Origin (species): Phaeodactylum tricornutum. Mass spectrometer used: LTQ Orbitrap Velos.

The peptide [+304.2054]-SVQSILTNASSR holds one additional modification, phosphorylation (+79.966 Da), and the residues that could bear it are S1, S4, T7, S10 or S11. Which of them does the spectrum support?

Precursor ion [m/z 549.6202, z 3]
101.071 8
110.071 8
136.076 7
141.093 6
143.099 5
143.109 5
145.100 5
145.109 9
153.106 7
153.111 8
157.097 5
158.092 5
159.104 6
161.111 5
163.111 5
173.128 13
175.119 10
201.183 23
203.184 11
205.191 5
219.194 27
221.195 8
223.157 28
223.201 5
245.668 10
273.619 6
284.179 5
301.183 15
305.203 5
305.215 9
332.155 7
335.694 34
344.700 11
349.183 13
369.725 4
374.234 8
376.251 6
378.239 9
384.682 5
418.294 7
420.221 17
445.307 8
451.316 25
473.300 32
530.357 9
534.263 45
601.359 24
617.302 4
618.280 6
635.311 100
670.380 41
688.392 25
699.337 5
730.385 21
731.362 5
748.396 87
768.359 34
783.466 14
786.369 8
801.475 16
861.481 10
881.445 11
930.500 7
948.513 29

The answer is S1, corresponding to [+304.2054]-S[+79.9663]VQSILTNASSR. Fits S1, not S4: b3 at 699.337 and y9 at 948.513. What is seen for y6 at 635.311, y7 at 748.396 and y9 at 948.513 fits S1 and does not fit T7. y5 at 534.263, y6 at 635.311 and y7 at 748.396: consistent with S1, not with S10.

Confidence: secure
Peak labels:
- 101.07: imm Q
- 158.09: y1-NH3
- 175.12: y1
- 305.22: tag ion
- 332.16: y3-NH3
- 349.18: y3
- 420.22: y4
- 473.30: b2-H3PO4
- 534.26: y5
- 601.36: b3-H3PO4
- 617.30: y6-H2O
- 618.28: y6-NH3
- 635.31: y6
- 688.39: b4-H3PO4
- 699.34: b3
- 730.39: y7-H2O
- 731.36: y7-NH3
- 748.40: y7
- 768.36: b4-H2O
- 786.37: b4
- 801.48: b5-H3PO4
- 861.48: y8
- 881.45: b5-H2O
- 930.50: y9-H2O
- 948.51: y9